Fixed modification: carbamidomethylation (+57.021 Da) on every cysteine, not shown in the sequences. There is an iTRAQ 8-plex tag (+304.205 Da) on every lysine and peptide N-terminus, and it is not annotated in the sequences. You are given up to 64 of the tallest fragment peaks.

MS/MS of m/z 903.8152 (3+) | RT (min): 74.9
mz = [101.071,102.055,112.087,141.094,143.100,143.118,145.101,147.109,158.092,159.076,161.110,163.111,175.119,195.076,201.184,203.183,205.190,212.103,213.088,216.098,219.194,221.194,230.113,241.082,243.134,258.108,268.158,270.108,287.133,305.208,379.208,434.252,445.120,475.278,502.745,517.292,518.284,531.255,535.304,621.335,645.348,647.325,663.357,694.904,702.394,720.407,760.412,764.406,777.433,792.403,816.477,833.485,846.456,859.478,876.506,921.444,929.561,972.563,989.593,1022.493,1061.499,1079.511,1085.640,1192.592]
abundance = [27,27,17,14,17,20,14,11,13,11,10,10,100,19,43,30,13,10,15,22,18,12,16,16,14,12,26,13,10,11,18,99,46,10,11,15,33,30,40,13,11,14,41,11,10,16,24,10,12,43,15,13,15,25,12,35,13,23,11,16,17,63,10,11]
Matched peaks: y1 (175.119) | b1 (434.252) | b7 (1079.511) | b4 (792.403) | b3 (663.357) | b2 (535.304) | b5 (921.444) | y4-NH3 (518.284) | Imm-E (102.055) | Imm-Q (101.071) | y4++ (268.158) | y7-NH3 (859.478) | y6-NH3 (760.412) | y8-NH3 (972.563) | int. SQ (216.098) | b7-H2O (1061.499) | Imm-R-NH3 (112.087) | int. TQ (230.113) | b6 (1022.493) | b2-H2O (517.292) | y5-NH3 (647.325) | int. IE (243.134) | y1-NH3 (158.092) | y6 (777.433) | int. QE (258.108) | y7 (876.506) | b3-H2O (645.348) | b8 (1192.592) | int. TG (159.076) | tag ion (305.208) | y12++ (694.904) | y8 (989.593) | a4 (764.406) | y9-NH3 (1085.640) | int. TQ-H2O (212.103) | int. ASQ (287.133)
Proposed peptide: ETQEETGIEASQLIVLEGFRR
Reliability: 99%
Monoisotopic mass: 2708.4288 Da | Bonds covered: 14 of 20 | Protein match: Bis(5'-nucleosyl)-tetraphosphatase [asymmetrical] (Nudt2, Q6PEC0) | Protein positions: 58-78 | Neutral mass: 2708.424 Da | Residues whose order the peaks leave open: A10-L13, L16-E17, G18-R20

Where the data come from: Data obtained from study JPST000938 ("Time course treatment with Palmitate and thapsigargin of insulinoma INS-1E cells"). This one is from Rattus rattus. Sample details: material: INS-1E insulinoma cells; strain: INS-1E. The sample was digested using trypsin. Spectra were recorded on LTQ Orbitrap Velos using HCD fragmentation.